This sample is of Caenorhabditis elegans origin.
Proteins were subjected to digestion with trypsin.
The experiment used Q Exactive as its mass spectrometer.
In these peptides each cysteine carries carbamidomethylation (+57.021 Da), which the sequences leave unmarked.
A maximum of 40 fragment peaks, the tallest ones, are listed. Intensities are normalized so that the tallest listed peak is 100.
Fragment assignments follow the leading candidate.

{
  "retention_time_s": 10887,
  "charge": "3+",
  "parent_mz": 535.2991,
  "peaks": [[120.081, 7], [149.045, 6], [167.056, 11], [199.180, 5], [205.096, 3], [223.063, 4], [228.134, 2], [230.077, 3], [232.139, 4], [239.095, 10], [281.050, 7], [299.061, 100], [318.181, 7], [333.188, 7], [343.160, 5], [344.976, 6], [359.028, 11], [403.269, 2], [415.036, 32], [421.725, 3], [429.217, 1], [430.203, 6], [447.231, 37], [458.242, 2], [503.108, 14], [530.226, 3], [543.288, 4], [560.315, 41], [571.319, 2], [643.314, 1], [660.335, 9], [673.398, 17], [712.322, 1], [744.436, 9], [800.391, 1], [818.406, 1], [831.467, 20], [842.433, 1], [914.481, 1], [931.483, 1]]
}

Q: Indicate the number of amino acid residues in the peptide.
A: Length: 15 residues.

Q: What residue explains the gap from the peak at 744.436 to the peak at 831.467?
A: The interval measures 87.031 and matches serine (S), residue mass 87.032.

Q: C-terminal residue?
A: Residue: arginine (R).

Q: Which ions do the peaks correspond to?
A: {"F immonium": 120.08, "b2": 205.10, "int(IN)": 228.13, "int(ND)": 230.08, "y2": 232.14, "b3": 318.18, "y3": 333.19, "int(IND)": 343.16, "y4-H2O": 429.22, "y4-NH3": 430.20, "y4": 447.23, "y5-NH3": 543.29, "y5": 560.32, "b6-NH3": 643.31, "b6": 660.34, "y6": 673.40, "y7": 744.44, "y8": 831.47, "b8-H2O": 842.43, "b9": 931.48}

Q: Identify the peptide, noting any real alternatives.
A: {"FGLINDLSALLNTGR": 0.99}

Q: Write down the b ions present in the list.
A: b2, b3, b6 and b9.

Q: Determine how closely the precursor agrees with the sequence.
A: The theoretical value, m/z 535.2983, yields a relative error of +1.6 ppm.

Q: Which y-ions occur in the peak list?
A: y2, y3, y4, y5, y6, y7 and y8.

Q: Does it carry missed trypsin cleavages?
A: None were missed.